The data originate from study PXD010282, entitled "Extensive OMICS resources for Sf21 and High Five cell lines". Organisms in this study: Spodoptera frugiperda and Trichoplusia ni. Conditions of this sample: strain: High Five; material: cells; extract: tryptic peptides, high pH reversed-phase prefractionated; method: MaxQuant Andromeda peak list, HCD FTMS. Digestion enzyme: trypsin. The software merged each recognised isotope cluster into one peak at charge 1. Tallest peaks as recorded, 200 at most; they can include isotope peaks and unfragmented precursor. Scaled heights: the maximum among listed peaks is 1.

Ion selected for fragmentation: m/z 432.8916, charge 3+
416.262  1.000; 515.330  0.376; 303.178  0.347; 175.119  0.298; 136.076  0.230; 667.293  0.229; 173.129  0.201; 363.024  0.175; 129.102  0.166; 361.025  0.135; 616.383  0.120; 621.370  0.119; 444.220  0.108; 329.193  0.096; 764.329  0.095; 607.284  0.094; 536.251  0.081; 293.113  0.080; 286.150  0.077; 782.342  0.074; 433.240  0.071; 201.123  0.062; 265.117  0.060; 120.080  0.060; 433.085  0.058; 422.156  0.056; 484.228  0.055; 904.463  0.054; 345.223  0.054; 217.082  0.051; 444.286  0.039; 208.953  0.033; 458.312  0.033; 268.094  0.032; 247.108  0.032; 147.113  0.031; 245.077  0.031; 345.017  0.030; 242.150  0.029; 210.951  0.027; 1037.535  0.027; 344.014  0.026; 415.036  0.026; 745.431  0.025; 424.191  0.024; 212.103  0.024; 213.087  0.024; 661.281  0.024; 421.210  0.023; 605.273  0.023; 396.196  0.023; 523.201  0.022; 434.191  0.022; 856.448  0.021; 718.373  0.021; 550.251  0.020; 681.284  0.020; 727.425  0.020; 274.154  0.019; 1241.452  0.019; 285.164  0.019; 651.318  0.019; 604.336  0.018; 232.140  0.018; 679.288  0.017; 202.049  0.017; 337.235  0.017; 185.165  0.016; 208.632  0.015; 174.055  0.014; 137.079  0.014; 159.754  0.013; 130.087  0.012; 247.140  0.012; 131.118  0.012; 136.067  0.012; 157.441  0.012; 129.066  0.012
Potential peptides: {"MKYEETVLQR": "99%"}
PTMs: none; Chemical formula: C56H93N15O18S; Error: -1.1 ppm; Explained intensity: 58%; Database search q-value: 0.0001; Protein match: Exocyst complex component 1 (LOC113505914, A0A7E5WUR5); Protein positions: 1-10; Organism: Trichoplusia ni; Order taken from the database: M1-K2
Peak assignments: 416.26 y3; 515.33 y4; 303.18 y2; 175.12 y1; 136.08 Imm-Y; 173.13 int TV-CO; 616.38 y5; 764.33 b6-H2O; 293.11 int YE; 286.15 y2-NH3; 782.34 b6; 201.12 int TV; 265.12 int YE-CO; 422.16 int YEE; 242.15 int LQ; 1037.54 y8; 745.43 y6; 212.10 b3++; 421.21 int KYE; 523.20 int YEET; 856.45 y7-H2O; 550.25 int KYEE; 681.28 b5; 208.63 y3++; 137.08 Imm-Y isotope